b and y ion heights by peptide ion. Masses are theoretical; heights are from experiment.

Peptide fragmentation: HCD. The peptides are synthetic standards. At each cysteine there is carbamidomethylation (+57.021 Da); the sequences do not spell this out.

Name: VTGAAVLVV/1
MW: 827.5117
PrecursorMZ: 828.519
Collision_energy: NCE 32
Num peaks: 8
201.123 5 b2
217.155 5 y2
258.145 4 b3
329.182 14 b4
400.219 100 b5
499.287 61 b6
612.372 47 b7
711.440 6 b8

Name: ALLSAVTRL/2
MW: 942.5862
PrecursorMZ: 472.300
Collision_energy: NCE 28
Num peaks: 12
132.102 1 y1
185.128 41 b2
288.203 2 y2
298.213 8 b3
380.240 6 y7^2
385.245 3 b4
389.251 9 y3
456.282 1 b5
488.319 20 y4
559.356 34 y5
646.388 100 y6
759.472 64 y7

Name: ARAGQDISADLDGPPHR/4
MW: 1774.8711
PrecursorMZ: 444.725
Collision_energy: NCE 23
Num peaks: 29
175.119 5 y1
228.146 2 b2
242.635 3 b5^2
253.645 2 y4^2
282.156 7 y5^2
300.148 16 b6^2
312.178 2 y2
339.670 3 y6^2
355.509 5 y10^3
356.204 2 b4
356.690 8 b7^2
393.204 2 y11^3
396.212 9 y7^2
400.206 7 b8^2
409.231 6 y3
435.725 1 b9^2
453.725 21 y8^2
484.263 10 b5
489.244 22 y9^2
506.283 14 y4
532.760 100 y10^2
563.305 29 y5
589.302 6 y11^2
599.290 84 b6
646.815 4 y12^2
678.332 20 y6
712.374 8 b7
791.416 5 y7
906.443 6 y8

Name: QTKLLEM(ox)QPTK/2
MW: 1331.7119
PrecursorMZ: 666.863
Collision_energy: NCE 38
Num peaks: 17
147.113 25 y1
230.114 11 b2
248.160 24 y2
345.213 100 y3
358.208 4 b3
430.731 1 b7^2
471.293 5 b4
473.272 5 y4
552.310 5 y9^2
584.377 3 b5
620.307 14 y5
749.350 20 y6
860.455 3 b7
862.434 34 y7
975.518 21 y8
1103.613 9 y9
1204.661 1 y10

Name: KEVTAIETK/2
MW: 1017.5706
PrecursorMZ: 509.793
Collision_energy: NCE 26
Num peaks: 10
258.145 11 b2
357.213 25 b3
458.261 9 b4
490.287 9 y4
529.298 12 b5
561.324 14 y5
662.372 39 y6
761.440 75 y7
872.472 9 b8
890.483 100 y8

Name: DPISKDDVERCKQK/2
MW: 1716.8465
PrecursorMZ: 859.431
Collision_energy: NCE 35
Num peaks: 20
213.087 23 b2
275.171 8 y2
326.171 11 b3
403.266 4 y3
413.203 9 b4
541.298 6 b5
653.333 5 y10^2
656.325 7 b6
696.849 27 y11^2
719.398 11 y5
722.348 7 b12^2
753.391 10 y12^2
786.378 10 b13^2
801.917 100 y13^2
848.441 4 y6
947.509 16 y7
1062.536 18 y8
1177.563 27 y9
1305.658 7 y10
1392.690 13 y11

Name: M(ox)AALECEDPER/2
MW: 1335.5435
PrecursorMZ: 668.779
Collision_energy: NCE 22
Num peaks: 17
175.119 6 y1
219.080 100 b2
290.117 88 b3
401.214 71 y3
403.201 47 b4
516.241 24 y4
532.244 35 b5
559.743 12 y9^2
645.284 18 y5
692.274 6 b6
805.315 71 y6
821.317 12 b7
934.357 94 y7
936.344 29 b8
1047.441 94 y8
1118.478 59 y9
1189.515 6 y10

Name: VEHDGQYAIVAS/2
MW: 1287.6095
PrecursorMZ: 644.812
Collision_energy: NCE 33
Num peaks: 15
106.050 8 y1
177.087 26 y2
276.155 5 y3
333.646 1 b6^2
366.177 5 b3
415.177 13 b7^2
450.696 29 b8^2
481.204 6 b4
507.238 4 b9^2
538.226 3 b5
666.284 19 b6
829.348 27 b7
900.385 100 b8
1013.469 58 b9
1112.537 7 b10

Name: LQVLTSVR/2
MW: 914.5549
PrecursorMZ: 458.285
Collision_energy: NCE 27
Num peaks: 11
175.119 2 y1
242.150 51 b2
274.187 1 y2
288.179 1 y5^2
341.218 10 b3
361.219 4 y3
401.743 2 y7^2
462.267 18 y4
575.351 39 y5
674.420 100 y6
802.478 6 y7

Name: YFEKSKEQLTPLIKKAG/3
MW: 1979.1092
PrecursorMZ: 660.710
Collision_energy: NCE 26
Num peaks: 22
275.171 26 y3
311.139 37 b2
363.747 47 y7^2
403.266 16 y4
414.271 11 y8^2
440.182 11 b3
516.350 11 y5
520.756 11 b8^2
568.277 5 b4
577.298 16 b9^2
627.822 42 b10^2
706.927 11 y13^2
726.487 100 y7
732.890 5 b12^2
770.975 11 y14^2
789.432 11 b13^2
827.535 16 y8
835.496 26 y15^2
853.480 5 b14^2
909.030 11 y16^2
1153.589 5 b9
1254.636 11 b10

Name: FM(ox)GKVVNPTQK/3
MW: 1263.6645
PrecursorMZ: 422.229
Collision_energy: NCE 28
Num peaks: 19
147.113 23 y1
237.140 29 y4^2
275.171 13 y2
294.161 6 y5^2
295.111 16 b2
339.686 3 b6^2
376.219 16 y3
396.707 3 b7^2
457.277 6 y8^2
473.272 100 y4
480.228 10 b4
485.788 42 y9^2
559.305 52 y10^2
579.296 16 b5
587.315 35 y5
678.364 19 b6
686.383 23 y6
785.452 26 y7
792.407 6 b7

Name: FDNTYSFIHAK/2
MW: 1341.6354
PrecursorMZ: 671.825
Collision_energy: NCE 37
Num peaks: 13
147.113 10 y1
218.150 29 y2
263.103 46 b2
355.209 100 y3
377.146 12 b3
468.293 22 y4
478.193 5 b4
615.361 16 y5
702.393 41 y6
865.457 23 y7
966.504 9 y8
1080.547 6 y9
1195.574 5 y10

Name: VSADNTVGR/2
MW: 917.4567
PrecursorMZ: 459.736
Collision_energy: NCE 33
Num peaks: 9
175.119 10 y1
187.108 18 b2
232.140 11 y2
331.209 12 y3
432.257 12 y4
546.299 43 y5
661.326 49 y6
732.363 83 y7
819.396 100 y8